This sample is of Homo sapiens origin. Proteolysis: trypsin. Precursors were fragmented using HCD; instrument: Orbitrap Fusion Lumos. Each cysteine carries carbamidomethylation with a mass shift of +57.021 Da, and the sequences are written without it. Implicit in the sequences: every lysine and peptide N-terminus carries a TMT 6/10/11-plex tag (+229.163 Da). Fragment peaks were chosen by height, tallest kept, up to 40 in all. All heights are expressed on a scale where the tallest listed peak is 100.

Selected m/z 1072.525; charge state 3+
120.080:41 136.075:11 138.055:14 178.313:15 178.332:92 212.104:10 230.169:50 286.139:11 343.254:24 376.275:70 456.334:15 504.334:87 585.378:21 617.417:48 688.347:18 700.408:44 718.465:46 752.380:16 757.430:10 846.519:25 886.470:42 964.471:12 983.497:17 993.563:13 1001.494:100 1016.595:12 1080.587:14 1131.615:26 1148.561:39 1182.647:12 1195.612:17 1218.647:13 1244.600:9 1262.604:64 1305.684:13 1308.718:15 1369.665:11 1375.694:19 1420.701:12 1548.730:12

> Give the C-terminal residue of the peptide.
K (lysine).

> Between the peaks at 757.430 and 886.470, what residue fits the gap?
The spacing of 129.040 matches glutamate (E), whose residue mass is 129.043.

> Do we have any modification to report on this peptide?
Yes, list deamidation on N18 and oxidation on M20.

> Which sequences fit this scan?
LLEDGEDFNLGDALDSSN(deam)SM(ox)QTIQK
Est. probability: 0.98
Other contenders: none close

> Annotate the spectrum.
* 120.080 = imm. F
* 230.169 = intact tag
* 286.139 = int LGD
* 343.254 = b1
* 376.275 = y1
* 456.334 = b2
* 504.334 = y2
* 585.378 = b3
* 617.417 = y3
* 700.408 = b4
* 718.465 = y4
* 757.430 = b5
* 846.519 = y5
* 886.470 = b6
* 983.497 = b7-H2O
* 993.563 = y6
* 1001.494 = b7
* 1016.595 = y7-CH4SO
* 1080.587 = y7
* 1131.615 = y8-CH4SO
* 1148.561 = b8
* 1195.612 = y8
* 1218.647 = y9-CH4SO
* 1244.600 = b9-H2O
* 1262.604 = b9
* 1305.684 = y10-CH4SO
* 1369.665 = y10
* 1375.694 = b10
* 1420.701 = y11-CH4SO

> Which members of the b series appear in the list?
b1, b2, b3, b4, b5, b6, b7, b8, b9 and b10.